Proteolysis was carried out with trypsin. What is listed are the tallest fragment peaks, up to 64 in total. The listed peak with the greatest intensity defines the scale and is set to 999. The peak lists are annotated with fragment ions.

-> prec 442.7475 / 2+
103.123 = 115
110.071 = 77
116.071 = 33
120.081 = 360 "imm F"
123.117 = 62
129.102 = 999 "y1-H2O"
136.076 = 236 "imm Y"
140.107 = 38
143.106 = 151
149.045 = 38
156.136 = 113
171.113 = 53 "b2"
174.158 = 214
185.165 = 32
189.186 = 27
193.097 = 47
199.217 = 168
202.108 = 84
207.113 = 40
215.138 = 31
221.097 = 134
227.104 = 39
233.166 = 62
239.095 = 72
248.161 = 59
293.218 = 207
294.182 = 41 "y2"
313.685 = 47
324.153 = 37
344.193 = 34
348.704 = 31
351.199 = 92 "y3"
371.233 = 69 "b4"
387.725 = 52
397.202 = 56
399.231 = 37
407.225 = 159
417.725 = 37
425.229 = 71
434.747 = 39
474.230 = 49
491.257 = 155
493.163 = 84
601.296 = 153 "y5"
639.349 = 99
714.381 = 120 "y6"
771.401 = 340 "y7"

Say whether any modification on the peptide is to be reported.
None.

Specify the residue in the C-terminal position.
Lysine, i.e. K.

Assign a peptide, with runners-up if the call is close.
LGLSYGFK, probability 99%